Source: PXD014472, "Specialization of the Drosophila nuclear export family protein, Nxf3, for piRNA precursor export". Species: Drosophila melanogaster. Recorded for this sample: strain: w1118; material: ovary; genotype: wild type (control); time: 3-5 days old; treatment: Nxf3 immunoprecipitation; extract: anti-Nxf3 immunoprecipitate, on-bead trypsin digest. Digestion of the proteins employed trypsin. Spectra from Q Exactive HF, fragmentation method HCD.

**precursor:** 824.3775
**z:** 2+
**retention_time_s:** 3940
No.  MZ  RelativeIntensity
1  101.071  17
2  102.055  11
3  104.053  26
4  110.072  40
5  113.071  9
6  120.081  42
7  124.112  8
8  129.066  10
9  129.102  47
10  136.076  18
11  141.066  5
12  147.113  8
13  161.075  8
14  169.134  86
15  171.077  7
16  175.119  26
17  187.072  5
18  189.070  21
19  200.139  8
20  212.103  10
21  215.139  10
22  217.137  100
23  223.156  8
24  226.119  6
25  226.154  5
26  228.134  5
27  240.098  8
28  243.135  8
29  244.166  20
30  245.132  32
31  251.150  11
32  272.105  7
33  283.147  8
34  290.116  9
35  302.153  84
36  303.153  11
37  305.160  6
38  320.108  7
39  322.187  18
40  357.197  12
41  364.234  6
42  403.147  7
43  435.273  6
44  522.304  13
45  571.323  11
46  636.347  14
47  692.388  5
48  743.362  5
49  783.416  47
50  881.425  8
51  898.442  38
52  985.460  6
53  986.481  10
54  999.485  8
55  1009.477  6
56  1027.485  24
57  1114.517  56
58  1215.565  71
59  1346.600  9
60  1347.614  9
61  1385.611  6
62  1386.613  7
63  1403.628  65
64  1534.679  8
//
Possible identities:
- IMGMTSEDFNSIFR | confident
Precursor mass error: -1.7 ppm
Matched intensity: 63%
Bond coverage: 13 of 13
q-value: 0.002
Neutral mass: 1646.740 Da
Cleavage: one end was not made by the enzyme
Peak assignments: 175.12 -> y1, 322.19 -> y2, 435.27 -> y3, 522.30 -> y4, 636.35 -> y5, 783.42 -> y6, 898.44 -> y7, 1027.49 -> y8, 1114.52 -> y9, 1215.57 -> y10, 1346.60 -> y11, 1403.63 -> y12, 1534.68 -> y13, 245.13 -> b2, 302.15 -> b3, 305.16 -> y2-NH3, 1009.48 -> y8-H2O, 1385.61 -> y12-H2O, 1386.61 -> y12-NH3, 217.14 -> a2, 161.08 -> internal MG-CO, 189.07 -> internal MG, 272.11 -> internal GMT-H2O, 290.12 -> internal GMT, 320.11 -> internal MGM, 102.06 -> immonium E, 104.05 -> immonium M, 120.08 -> immonium F, 1347.61 -> y11 isotope